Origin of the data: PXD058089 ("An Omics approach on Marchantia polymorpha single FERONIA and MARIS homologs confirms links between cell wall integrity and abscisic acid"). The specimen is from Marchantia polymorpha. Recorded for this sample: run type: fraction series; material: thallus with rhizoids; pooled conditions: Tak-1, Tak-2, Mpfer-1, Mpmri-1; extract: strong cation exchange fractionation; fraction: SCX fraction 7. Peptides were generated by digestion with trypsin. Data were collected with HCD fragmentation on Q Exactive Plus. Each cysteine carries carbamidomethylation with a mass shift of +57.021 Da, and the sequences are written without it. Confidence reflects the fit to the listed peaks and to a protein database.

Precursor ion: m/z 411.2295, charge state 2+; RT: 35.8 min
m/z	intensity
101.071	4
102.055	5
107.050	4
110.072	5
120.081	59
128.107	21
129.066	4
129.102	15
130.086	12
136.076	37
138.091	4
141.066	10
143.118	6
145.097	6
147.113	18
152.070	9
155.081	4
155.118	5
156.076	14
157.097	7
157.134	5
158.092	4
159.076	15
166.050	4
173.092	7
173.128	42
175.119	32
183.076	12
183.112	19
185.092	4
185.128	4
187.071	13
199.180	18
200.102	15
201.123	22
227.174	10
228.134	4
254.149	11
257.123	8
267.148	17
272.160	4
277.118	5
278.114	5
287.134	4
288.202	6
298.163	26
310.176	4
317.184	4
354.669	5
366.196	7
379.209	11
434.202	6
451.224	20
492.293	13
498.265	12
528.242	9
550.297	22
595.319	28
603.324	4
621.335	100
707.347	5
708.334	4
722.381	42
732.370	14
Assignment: VTAVFER
Confidence: 0.99
Mods: none | Error: +0.2 ppm | Matched intensity: 46% | Cleavages seen: 4 of 6 | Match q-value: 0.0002 | Observed mass: 820.444 Da | Residues the ladder does not order: V4-E6
Ions assigned:
102.055 → Imm-E
120.081 → Imm-F
145.097 → int(TA-CO)
155.081 → int(TA-H2O)
158.092 → y(1)-NH3
173.092 → int(TA)
173.128 → a(2)
175.119 → y(1)
183.112 → b(2)-H2O
201.123 → b(2)
254.149 → b(3)-H2O
272.160 → b(3)
277.118 → int(FE)
287.134 → y(2)-NH3
434.202 → y(3)-NH3
550.297 → y(4)
603.324 → y(5)-H2O
621.335 → y(5)
722.381 → y(6)